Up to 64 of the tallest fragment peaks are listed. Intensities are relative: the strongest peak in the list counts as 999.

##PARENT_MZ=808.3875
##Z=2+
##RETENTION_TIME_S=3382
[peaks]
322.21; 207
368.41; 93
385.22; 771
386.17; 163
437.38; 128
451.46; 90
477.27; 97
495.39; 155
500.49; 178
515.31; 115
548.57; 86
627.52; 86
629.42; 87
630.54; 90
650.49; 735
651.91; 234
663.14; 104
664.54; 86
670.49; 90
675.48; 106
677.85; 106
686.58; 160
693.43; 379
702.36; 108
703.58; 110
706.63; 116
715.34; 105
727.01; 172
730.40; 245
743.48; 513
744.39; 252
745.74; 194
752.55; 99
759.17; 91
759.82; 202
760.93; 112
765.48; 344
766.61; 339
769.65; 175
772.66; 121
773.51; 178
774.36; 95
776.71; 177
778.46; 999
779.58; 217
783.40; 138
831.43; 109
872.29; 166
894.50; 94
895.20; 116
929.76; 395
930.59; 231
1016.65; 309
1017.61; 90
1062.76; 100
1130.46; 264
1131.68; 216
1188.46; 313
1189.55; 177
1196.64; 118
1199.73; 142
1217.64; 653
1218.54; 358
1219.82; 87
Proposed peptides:
1) (carb)-IGGKSNSGEGGEDPIR: 55%
2) IGGK(carb)SNSGEGGEDPIR: 30%
3) anything else: 15%
Measured neutral mass: 1614.760 Da
Fragment matches under the best match: 385.22 = y3, 1217.64 = y12, 743.48 = y7, 929.76 = y9, 1218.54 = y12 M+1, 1016.65 = y10, 1130.46 = y11, 730.40 = y15^2, 500.49 = y4, 386.17 = y3 M+1, 686.58 = y6, 368.41 = y3-NH3, 670.49 = b7-NH3, 1017.61 = y10 M+1, 629.42 = y5

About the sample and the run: Species in the dataset: Triticum aestivum and [Pennisetum] glaucum subsp. monodii. Sample details: extract: total protein, SDS-PAGE pre-fractionated, in-gel tryptic digest. The protease here was trypsin. The instrument in this experiment was LTQ Orbitrap Elite; ions were fragmented by CID. Expect fragment mass errors of up to 0.5 m/z.